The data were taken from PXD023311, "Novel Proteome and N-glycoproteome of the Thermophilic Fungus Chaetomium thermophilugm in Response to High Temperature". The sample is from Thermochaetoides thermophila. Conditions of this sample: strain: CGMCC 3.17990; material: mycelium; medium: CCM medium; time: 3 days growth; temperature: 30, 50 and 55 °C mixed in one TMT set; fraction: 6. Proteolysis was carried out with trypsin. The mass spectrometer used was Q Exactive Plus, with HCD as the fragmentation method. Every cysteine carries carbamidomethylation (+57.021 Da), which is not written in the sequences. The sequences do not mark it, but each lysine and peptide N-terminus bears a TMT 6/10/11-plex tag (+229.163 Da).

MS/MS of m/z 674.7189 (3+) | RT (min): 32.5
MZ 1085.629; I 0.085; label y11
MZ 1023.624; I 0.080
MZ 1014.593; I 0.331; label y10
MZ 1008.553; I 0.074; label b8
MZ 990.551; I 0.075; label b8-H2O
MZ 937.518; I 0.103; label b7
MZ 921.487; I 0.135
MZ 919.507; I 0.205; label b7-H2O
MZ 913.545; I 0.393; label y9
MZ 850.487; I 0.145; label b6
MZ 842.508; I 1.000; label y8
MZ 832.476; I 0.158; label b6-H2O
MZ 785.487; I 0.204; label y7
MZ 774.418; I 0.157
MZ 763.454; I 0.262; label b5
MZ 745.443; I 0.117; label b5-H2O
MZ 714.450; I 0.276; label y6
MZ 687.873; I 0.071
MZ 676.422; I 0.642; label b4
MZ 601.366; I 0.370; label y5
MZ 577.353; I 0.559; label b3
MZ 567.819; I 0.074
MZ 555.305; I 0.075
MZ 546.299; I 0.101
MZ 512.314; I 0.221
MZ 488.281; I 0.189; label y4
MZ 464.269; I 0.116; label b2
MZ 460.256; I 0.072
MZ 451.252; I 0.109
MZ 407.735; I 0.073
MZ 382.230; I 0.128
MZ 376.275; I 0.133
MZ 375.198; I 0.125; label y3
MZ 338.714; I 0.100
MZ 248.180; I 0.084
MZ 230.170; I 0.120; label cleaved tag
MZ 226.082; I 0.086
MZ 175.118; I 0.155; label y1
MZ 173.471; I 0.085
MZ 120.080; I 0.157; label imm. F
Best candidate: SFLVSSSATAGAIILAER
P(correct): 99%
Modified residues: only the fixed ones
Formula: C87[13C]4H153N22[15N]O28
Calculated monoisotopic mass: 2021.1360 Da
Precursor mass error: -0.6 ppm
Intensity explained: 77%
Observed mass: 2021.135 Da
Order not fixed by the main ion series: S1-F2, A16-E17